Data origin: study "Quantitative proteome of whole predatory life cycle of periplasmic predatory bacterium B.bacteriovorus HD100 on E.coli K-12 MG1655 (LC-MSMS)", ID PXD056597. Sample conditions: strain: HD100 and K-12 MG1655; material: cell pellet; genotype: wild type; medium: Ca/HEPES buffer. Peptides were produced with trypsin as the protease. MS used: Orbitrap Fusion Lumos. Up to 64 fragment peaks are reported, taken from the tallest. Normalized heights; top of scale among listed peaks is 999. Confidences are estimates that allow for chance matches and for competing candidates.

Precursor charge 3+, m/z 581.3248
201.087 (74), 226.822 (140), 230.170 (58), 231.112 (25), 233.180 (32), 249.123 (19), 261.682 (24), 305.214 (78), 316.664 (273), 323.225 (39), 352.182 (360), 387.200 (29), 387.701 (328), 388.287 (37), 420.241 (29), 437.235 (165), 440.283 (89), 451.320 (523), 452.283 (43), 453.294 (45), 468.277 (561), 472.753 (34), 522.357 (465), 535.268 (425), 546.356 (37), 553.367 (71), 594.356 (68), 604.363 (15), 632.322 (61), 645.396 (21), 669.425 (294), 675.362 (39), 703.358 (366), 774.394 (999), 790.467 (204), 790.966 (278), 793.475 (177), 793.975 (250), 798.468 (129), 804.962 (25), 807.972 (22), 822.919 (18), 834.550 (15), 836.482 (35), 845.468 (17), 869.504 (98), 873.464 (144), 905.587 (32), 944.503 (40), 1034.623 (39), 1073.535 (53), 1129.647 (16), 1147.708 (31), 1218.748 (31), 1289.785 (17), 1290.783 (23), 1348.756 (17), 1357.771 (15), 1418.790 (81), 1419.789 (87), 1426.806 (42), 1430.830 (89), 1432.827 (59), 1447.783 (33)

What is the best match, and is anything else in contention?
(+304.21)-DDPAAVAEFAK(+304.21) [99%]

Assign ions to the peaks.
774.394: b5+, 451.320: y1+, 522.357: y2+, 535.268: b2+, 703.358: b4+, 669.425: y3+, 873.464: b6+, 798.468: y4+, 869.504: y5+, 305.214: whole tag, 201.087: int. AE, 632.322: b3+, 1073.535: b8+, 944.503: b7+, 675.362: a4+, 420.241: b1+, 261.682: y2++, 845.468: a6+

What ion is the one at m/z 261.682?
m/z 261.682 represents y2++, namely the last 2 residues (AK), charge 2+.

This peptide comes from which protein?
Cytochrome c domain-containing protein (Bd0284, Q6MR17), residues 165 to 175.

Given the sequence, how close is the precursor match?
The calculated m/z is 581.3254, so the error is -1.0 ppm.